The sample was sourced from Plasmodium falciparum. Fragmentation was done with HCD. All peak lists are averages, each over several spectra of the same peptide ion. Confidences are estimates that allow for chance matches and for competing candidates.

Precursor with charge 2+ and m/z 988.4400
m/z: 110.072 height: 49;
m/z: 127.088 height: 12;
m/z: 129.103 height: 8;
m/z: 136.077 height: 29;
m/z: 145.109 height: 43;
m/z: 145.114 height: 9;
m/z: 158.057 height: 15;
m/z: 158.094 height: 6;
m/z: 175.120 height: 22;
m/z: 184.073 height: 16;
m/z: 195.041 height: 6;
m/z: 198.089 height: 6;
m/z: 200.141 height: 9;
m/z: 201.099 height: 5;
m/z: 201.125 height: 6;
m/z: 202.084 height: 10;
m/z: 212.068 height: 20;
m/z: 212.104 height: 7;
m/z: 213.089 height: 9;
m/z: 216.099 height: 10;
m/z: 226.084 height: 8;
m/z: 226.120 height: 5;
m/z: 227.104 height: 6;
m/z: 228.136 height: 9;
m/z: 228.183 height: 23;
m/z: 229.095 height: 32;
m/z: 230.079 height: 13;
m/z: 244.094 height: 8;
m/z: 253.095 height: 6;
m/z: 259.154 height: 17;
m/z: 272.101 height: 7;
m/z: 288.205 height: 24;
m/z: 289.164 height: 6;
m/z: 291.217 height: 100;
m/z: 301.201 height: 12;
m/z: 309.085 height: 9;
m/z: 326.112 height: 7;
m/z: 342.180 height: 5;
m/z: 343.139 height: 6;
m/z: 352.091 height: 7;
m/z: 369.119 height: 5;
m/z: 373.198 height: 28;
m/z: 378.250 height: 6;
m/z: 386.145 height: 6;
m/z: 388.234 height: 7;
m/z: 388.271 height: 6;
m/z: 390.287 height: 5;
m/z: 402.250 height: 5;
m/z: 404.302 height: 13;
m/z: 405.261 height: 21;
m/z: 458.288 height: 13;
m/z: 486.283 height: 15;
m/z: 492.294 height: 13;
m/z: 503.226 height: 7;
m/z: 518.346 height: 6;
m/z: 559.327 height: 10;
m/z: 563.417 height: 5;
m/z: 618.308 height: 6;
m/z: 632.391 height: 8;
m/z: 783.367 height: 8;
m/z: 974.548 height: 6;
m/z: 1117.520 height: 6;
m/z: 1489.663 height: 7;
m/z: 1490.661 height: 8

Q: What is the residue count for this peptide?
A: 14 residues in total.

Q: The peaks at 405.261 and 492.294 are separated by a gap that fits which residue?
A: The distance between the peaks is 87.033, which fits the residue mass of serine (S), 87.032.

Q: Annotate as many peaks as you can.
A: {"291.22": "y1", "405.26": "y2", "492.29": "y3", "783.37": "y5", "259.15": "b1", "373.20": "b2", "486.28": "b3", "388.23": "y2-NH3", "458.29": "a3", "145.11": "cleaved tag"}

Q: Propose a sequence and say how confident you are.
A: [iTRAQ4plex]-NNIFDDTNDC[Carbamidomethyl]MSNK[iTRAQ4plex] (secure, 99%)